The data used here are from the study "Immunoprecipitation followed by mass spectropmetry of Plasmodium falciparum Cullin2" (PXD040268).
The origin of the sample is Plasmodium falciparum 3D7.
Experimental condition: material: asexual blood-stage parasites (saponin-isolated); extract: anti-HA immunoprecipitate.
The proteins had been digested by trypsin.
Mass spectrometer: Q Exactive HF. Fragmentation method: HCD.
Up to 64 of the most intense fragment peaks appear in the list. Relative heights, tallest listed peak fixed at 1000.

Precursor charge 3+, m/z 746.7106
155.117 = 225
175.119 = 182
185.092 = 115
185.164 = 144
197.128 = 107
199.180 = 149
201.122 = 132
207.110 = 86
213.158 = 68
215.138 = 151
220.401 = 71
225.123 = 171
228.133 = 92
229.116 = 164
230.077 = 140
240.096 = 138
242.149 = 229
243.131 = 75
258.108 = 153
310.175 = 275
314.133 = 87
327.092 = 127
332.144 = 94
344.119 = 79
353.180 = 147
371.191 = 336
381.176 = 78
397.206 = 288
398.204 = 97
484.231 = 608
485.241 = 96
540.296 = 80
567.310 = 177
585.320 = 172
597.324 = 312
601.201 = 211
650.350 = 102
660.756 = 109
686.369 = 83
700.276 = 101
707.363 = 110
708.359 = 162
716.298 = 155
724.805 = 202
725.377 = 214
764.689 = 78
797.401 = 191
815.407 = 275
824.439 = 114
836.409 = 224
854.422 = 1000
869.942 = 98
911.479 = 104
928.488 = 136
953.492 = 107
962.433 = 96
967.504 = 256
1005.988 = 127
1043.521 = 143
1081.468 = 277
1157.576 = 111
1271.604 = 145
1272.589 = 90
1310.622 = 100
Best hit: [+26.0157]-SKELTTEIDNNIEQISSYK (confidence 85%)
Modified residues: an acetaldehyde adduct on the N-terminus; Explained intensity: 69%; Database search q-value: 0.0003; From protein: Keratin, type I cytoskeletal 10 (KRT10, P13645); Position in protein: 344-362; Stretches of unproven order: S1-K2, L4-T5, Y18-K19
Marked peaks: 310.175 = y2, 397.206 = y3, 484.231 = y4, 597.324 = y5, 725.377 = y6, 854.422 = y7, 967.504 = y8, 1310.622 = y11, 242.149 = b2, 371.191 = b3, 585.320 = b5, 686.369 = b6, 815.407 = b7, 928.488 = b8, 1043.521 = b9, 1157.576 = b10, 1271.604 = b11, 707.363 = y6-H2O, 708.359 = y6-NH3, 836.409 = y7-H2O, 225.123 = b2-NH3, 353.180 = b3-H2O, 567.310 = b5-H2O, 797.401 = b7-H2O, 911.479 = b8-NH3, 197.128 = int(LT-H2O), 201.122 = int(IS), 215.138 = int(LT), 228.133 = int(NI), 229.116 = int(ID), 230.077 = int(DN), 240.096 = int(EQ-H2O), 243.131 = int(EL), 258.108 = int(EQ), 314.133 = int(TTE-H2O), 332.144 = int(TTE), 344.119 = int(DNN)